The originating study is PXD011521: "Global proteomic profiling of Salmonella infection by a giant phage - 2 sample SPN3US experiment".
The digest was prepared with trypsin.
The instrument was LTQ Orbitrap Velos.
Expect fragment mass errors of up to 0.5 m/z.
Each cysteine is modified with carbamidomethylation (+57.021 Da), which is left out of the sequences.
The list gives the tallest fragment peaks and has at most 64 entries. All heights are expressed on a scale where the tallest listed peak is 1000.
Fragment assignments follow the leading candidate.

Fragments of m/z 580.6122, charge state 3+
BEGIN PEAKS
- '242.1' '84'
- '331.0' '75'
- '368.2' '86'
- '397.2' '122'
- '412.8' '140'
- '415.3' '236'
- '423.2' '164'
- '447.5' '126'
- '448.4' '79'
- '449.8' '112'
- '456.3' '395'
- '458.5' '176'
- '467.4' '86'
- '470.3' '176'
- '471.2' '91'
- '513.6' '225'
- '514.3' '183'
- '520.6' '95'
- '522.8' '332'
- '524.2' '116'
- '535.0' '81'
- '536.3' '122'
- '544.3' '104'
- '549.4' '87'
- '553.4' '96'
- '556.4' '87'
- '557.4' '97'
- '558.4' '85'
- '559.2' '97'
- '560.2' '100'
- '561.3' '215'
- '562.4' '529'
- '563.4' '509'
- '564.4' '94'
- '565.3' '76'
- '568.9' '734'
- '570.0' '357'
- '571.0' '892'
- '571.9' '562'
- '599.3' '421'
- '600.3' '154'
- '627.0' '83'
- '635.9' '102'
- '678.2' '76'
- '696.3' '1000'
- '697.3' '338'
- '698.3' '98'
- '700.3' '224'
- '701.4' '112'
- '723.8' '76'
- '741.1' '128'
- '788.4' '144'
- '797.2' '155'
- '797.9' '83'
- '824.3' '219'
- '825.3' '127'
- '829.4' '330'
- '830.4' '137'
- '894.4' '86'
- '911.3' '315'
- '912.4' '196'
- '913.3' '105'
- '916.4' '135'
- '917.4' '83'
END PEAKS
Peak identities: 696.3: y6, 599.3: b5, 456.3: y8^2+, 697.3: y6 isotope, 522.8: b9^2+, 829.4: b7, 911.3: y8, 415.3: b7^2+, 700.3: b6, 824.3: y7, 912.4: y8 isotope, 470.3: b4, 423.2: y3, 600.3: b5 isotope, 412.8: y7^2+, 830.4: b7 isotope, 916.4: b8, 825.3: y7 isotope, 524.2: y4, 449.8: b8-H2O^2+, 701.4: b6 isotope, 635.9: y11^2+, 894.4: y8-NH3, 242.1: b2, 917.4: b8 isotope, 723.8: b13-H2O^2+, 678.2: y6-H2O
First choice: LKDLETQ(+0.98)SQDGTFEK
Probability: 0.95
Theoretical neutral mass: 1738.8261 Da
Mass error: -6.5 ppm
Intensity explained: 45%
Bonds covered: 9 of 14
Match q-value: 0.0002
Precursor neutral mass: 1738.815 Da